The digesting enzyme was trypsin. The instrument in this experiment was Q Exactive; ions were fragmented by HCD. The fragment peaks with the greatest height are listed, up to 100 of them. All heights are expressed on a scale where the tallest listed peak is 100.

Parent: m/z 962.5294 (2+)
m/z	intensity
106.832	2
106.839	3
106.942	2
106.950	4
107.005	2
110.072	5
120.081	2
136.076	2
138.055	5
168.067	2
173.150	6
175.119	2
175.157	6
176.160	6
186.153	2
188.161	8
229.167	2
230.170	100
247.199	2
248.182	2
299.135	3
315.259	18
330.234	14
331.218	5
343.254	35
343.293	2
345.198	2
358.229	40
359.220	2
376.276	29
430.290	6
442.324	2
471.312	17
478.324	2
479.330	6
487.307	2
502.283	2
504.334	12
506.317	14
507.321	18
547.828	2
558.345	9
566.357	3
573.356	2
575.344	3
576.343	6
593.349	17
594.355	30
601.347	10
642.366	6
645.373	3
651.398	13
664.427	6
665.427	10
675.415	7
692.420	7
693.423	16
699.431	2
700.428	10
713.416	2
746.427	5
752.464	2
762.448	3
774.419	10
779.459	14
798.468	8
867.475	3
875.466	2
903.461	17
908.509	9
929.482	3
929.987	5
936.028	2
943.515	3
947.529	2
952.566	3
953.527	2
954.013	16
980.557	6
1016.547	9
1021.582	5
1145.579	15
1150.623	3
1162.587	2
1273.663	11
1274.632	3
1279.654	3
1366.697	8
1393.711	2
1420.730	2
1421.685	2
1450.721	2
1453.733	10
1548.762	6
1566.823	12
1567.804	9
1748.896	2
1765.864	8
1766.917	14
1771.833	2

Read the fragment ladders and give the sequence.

The precursor at m/z 962.5294 with charge 2+ has a neutral mass of 1923.044 Da.

y ladder, starting at 19.018 for water plus a proton, read from the C-terminus:
y1 376.276: +357.258 = K(+229.16)
y2 504.334: +128.058 = Q
y3 651.398: +147.064 = F
y4 779.459: +128.061 = Q
y5 908.509: +129.050 = E
y6 1021.582: +113.073 = L/I
y7 1150.623: +129.041 = E
y8 1279.654: +129.031 = E
y9 1366.697: +87.043 = S
y10 1453.733: +87.036 = S
y11 1566.823: +113.090 = L/I
The gap from the last y ion to the whole peptide (MH+) is 357.23, which corresponds to Q with the terminal +229.16

In the b series, reading runs from the N-terminus and begins at a proton (1.007):
b1 358.229: +357.222 = Q with the terminal +229.16
b2 471.312: +113.083 = L/I
b3 558.345: +87.033 = S
b4 645.373: +87.028 = S
b5 774.419: +129.046 = E
b6 903.461: +129.042 = E
b7 1016.547: +113.086 = L/I
b8 1145.579: +129.032 = E
b(n) 1548.762: +403.183 = residues not identified by this step
From the final b ion to the full peptide (MH+, water subtracted): 357.28 = K(+229.16)

(tmt)-QLSSEELEQFQK(tmt), calculated mass 1923.036 Da, is the peptide that was matched. Note that the steps do not separate L from I.

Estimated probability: 0.99
Fragment ions: 120.081 is immonium F, 230.170 is tag ion, 330.234 is a1, 358.229 is b1, 376.276 is y1, 471.312 is b2, 487.307 is y2-NH3, 502.283 is y6-H2O 2+, 504.334 is y2, 558.345 is b3, 645.373 is b4, 651.398 is y3, 746.427 is a5, 762.448 is y4-NH3, 774.419 is b5, 779.459 is y4, 875.466 is a6, 903.461 is b6, 908.509 is y5, 953.527 is parent-H2O 2+, 954.013 is parent-NH3 2+, 1016.547 is b7, 1021.582 is y6, 1145.579 is b8, 1150.623 is y7, 1273.663 is b9, 1279.654 is y8, 1366.697 is y9, 1420.730 is b10, 1453.733 is y10, 1548.762 is b11, 1566.823 is y11